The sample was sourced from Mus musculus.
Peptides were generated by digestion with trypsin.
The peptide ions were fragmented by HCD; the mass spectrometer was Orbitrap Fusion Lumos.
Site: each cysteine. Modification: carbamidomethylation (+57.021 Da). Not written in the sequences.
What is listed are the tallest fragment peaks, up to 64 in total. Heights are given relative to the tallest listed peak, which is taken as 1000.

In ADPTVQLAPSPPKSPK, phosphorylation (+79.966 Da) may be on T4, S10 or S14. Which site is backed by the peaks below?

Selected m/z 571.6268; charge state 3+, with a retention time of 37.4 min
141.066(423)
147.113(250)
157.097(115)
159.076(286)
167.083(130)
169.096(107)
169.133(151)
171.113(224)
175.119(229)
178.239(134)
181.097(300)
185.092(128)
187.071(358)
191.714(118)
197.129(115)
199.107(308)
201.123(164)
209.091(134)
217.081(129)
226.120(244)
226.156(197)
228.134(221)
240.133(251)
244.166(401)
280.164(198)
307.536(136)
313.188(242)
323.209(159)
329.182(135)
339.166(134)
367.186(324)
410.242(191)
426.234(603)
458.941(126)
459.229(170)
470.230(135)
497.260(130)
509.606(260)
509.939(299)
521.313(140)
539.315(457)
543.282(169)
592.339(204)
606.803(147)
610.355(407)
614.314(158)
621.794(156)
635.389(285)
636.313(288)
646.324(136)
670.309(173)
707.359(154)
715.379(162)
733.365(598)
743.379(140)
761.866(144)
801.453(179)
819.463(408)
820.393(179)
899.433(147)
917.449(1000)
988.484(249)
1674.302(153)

The location is S14: ADPTVQLAPSPPKS[+79.9663]PK. For y6(2+) at 367.186, y5 at 636.313 and y6 at 733.365, S14 gives a match and placement on S10 gives none. Putting the modification on S14 matches y6(2+) at 367.186, y6 at 733.365 and y8 at 917.449; putting it on T4 does not.

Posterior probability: 99%
Marked peaks: y8 917.45 | int PTVQ 426.23 | y6 733.37 | int PTVQL 539.32 | int PTVQLA 610.36 | y2 244.17 | b2 187.07 | y6(2+) 367.19 | int PT 199.11 | int PT-H2O 181.10 | y14(3+) iso1 509.94 | y5 636.31 | a2 159.08 | y6-H3PO4 635.39 | y14(3+) 509.61 | y1 147.11 | y9 988.48 | y3-H3PO4 313.19 | int PT-CO 171.11 | int VQ 228.13 | y2-H2O 226.16 | y8-H3PO4(2+) 410.24 | y7 820.39 | y8(2+) 459.23 | int TV 201.12 | y13(2+) 715.38 | int PPK 323.21 | y8-H2O 899.43 | y11-NH3(2+) 606.80 | int TVQ 329.18 | int PS-H2O 167.08 | int PS 185.09 | y3-H3PO4(2+) 157.10 | int AP 169.10